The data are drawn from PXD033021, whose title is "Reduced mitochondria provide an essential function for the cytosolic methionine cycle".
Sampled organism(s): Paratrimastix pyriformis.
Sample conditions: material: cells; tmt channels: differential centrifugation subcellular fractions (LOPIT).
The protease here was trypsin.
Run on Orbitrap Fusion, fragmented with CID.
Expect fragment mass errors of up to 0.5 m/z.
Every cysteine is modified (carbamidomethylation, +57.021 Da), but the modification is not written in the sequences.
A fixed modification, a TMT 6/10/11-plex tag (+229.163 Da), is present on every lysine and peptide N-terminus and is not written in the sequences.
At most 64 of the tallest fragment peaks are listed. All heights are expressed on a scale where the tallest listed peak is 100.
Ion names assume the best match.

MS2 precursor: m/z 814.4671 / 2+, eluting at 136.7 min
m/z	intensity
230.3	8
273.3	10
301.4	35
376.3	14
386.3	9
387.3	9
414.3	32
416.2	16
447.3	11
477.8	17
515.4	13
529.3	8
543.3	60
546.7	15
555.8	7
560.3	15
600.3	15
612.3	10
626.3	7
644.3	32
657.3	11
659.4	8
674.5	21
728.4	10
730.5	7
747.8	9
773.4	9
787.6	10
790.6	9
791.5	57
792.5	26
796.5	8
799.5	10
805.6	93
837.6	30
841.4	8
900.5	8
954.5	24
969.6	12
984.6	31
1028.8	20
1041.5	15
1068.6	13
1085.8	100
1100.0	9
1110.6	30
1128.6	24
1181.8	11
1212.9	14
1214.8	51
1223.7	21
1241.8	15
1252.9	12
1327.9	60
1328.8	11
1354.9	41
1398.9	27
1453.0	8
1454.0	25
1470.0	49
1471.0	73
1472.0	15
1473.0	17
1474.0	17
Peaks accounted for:
  387.3 y3
  674.5 y6
  837.6 y7
  984.6 y8
  1085.8 y9
  1214.8 y10
  1327.9 y11
  301.4 b1
  414.3 b2
  644.3 b4
  791.5 b5
  954.5 b6
  1041.5 b7
  1128.6 b8
  1241.8 b9
  1354.9 b10
  1454.0 b11
  1068.6 y9-NH3
  626.3 b4-H2O
  773.4 b5-H2O
  1110.6 b8-H2O
  1223.7 b9-H2O
  273.3 a1
  386.3 a2
  515.4 a3
  543.3 b3 or y9^2+
  805.6 prec-H2O^2+
  792.5 b5 isotope
  1328.8 y11 isotope
Interpretation: ALETFYSSILVR
How sure: 99%
Lower-ranked matches: none found
Chemical formula: C73[13C]4H123N16[15N]O21
Precursor error: +0.8 ppm
Intensity explained: 63%
Backbone bonds with an ion: 11 of 11
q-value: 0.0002
Protein match: Adenylate kinase 2 (PAPYR_5183, A0ABQ8UI60)
Position in protein: 368-379
Protein's organism: Paratrimastix pyriformis
Measured neutral mass: 1626.920 Da
Order taken from the database: none